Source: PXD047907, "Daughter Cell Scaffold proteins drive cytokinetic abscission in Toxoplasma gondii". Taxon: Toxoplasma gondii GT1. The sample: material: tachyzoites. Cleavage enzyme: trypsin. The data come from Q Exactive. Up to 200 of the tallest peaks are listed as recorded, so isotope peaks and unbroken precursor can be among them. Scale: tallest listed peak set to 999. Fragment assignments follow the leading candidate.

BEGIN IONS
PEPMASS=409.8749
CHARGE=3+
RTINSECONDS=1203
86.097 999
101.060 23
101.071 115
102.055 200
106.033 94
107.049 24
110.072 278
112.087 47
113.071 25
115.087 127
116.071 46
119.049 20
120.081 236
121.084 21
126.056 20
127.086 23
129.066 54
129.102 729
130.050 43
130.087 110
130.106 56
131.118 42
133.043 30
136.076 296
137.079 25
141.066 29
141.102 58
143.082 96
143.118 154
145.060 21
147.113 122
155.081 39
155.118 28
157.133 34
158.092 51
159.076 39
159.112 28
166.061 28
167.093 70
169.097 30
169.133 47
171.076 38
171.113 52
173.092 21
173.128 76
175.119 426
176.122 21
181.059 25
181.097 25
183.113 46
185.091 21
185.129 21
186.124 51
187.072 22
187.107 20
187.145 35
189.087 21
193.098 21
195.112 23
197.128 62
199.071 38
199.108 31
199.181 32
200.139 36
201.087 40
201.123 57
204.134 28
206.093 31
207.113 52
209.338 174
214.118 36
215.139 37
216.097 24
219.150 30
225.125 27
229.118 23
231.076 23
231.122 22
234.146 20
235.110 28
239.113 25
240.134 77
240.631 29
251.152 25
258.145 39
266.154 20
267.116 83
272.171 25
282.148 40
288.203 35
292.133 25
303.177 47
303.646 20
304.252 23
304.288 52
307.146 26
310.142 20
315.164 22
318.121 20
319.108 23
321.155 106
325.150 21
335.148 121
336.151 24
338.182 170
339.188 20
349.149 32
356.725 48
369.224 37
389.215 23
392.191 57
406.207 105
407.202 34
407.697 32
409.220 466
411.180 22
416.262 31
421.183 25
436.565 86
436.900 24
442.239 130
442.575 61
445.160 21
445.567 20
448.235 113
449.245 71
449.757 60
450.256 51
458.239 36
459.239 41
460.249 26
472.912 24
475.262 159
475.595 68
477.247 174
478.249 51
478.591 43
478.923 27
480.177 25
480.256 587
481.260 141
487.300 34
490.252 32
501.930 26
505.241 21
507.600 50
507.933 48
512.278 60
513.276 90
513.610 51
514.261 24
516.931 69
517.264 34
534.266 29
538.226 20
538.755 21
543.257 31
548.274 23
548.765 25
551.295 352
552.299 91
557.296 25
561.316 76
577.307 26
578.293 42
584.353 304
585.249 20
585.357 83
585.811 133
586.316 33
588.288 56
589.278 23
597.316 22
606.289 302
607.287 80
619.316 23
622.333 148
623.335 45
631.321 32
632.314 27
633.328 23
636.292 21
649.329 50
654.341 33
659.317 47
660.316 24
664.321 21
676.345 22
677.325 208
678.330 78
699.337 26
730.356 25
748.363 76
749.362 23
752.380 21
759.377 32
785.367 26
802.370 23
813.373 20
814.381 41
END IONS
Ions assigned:
175.119 → y1
338.182 → y2
480.256 → y4
240.631 → y4++
551.295 → y5
622.333 → y6
186.124 → b2
406.207 → b4
477.247 → b5
606.289 → b6
303.646 → b6++
677.325 → b7
748.363 → b8
158.092 → y1-NH3
321.155 → y2-NH3
392.191 → y3-NH3
534.266 → y5-NH3
169.097 → b2-NH3
113.071 → b3-H2O++
459.239 → b5-H2O
659.317 → b7-H2O
730.356 → b8-H2O
802.370 → b9-NH3
578.293 → a6
649.329 → a7
214.118 → int. AAA
349.149 → int. GGYA
102.055 → imm. E
112.087 → imm. R-NH3
136.076 → imm. Y
137.079 → imm. Y M+1
176.122 → y1 M+1
339.188 → y2 M+1
478.249 → b5 M+1
481.260 → y4 M+1
552.299 → y5 M+1
607.287 → b6 M+1
623.335 → y6 M+1
660.316 → b7-H2O M+1
678.330 → b7 M+1
749.362 → b8 M+1
Peptide call: KGGYAEAAAAYR (prob. 99%)
Elemental formula: C54H82N16O17; Theoretical neutral mass: 1226.6044 Da; Error: -1.2 ppm; From protein: peptidylprolyl isomerase (TGGT1_283850, S7UMS7); Location: 181-192; Protein's organism: Toxoplasma gondii; Stretches of unproven order: K1-G2, G3-Y4